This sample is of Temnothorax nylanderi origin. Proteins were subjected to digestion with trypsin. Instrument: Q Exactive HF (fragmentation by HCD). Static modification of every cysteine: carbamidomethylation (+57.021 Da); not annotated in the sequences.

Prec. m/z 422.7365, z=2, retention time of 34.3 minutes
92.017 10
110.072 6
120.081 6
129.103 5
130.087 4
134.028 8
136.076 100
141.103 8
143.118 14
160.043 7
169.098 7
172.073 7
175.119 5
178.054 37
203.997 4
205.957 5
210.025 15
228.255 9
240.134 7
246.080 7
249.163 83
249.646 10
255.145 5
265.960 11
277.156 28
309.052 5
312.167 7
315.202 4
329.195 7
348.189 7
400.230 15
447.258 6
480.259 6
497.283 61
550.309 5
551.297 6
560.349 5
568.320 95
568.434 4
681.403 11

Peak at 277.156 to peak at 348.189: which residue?
Observed difference: 71.033. Matching residue: alanine (A). Residue mass: 71.037.

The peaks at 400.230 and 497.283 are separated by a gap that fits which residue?
The spacing of 97.053 matches proline (P), whose residue mass is 97.053.

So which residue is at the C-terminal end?
Arginine, symbol R.

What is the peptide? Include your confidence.
YIAPAGPR
ID confidence: almost certain, 99%

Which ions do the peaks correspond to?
[(136.076, "immonium Y"), (141.103, "int AP-CO"), (169.098, "int AP"), (175.119, "y1"), (240.134, "int APA"), (249.163, "a2"), (255.145, "y2-NH3"), (277.156, "b2"), (312.167, "y3-NH3"), (329.195, "y3"), (348.189, "b3"), (400.230, "y4"), (480.259, "y5-NH3"), (497.283, "y5"), (551.297, "y6-NH3"), (568.320, "y6"), (681.403, "y7")]

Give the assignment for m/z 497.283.
The peak at m/z 497.283 is assigned to y5, which represents the last 5 residues (PAGPR), charge 1+.

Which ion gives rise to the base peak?
The peak at m/z 136.076 is assigned to immonium Y, which represents the immonium ion of tyrosine.

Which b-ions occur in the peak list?
b2 and b3.

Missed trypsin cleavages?
Missed sites: 0.